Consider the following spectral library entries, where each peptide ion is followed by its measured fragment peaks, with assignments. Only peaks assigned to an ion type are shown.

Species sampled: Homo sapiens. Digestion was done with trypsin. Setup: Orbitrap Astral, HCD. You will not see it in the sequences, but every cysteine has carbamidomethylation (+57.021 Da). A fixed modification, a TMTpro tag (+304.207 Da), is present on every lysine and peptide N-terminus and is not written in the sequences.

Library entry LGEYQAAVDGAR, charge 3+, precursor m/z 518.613
moz=136.08 y=95 annotation=immonium Y,
moz=171.11 y=5 annotation=internal AV,
moz=175.12 y=15 annotation=y1,
moz=286.15 y=7 annotation=y3-NH3,
moz=292.13 y=7 annotation=internal YQ,
moz=303.18 y=45 annotation=y3,
moz=305.21 y=5 annotation=intact tag,
moz=418.20 y=24 annotation=y4,
moz=418.30 y=20 annotation=b1,
moz=475.32 y=19 annotation=b2,
moz=576.37 y=15 annotation=a3,
moz=588.31 y=26 annotation=y6,
moz=604.36 y=100 annotation=b3,
moz=659.35 y=21 annotation=y7,
moz=767.42 y=20 annotation=b4,
moz=770.38 y=6 annotation=y8-NH3,
moz=787.40 y=10 annotation=y8,
moz=895.49 y=8 annotation=b5
ID confidence: 99%

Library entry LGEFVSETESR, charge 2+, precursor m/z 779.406
moz=112.09 y=16 annotation=immonium R-NH3,
moz=175.12 y=100 annotation=y1,
moz=245.13 y=23 annotation=y2-NH3,
moz=262.15 y=79 annotation=y2,
moz=305.21 y=14 annotation=intact tag,
moz=390.30 y=22 annotation=a1,
moz=418.30 y=24 annotation=b1,
moz=433.20 y=16 annotation=internal GEFV,
moz=492.24 y=50 annotation=y4,
moz=708.31 y=19 annotation=y6,
moz=751.43 y=34 annotation=b4,
moz=770.40 y=50 annotation=parent-H2O++,
moz=954.45 y=42 annotation=y8,
moz=1140.52 y=37 annotation=y10
ID confidence: 99%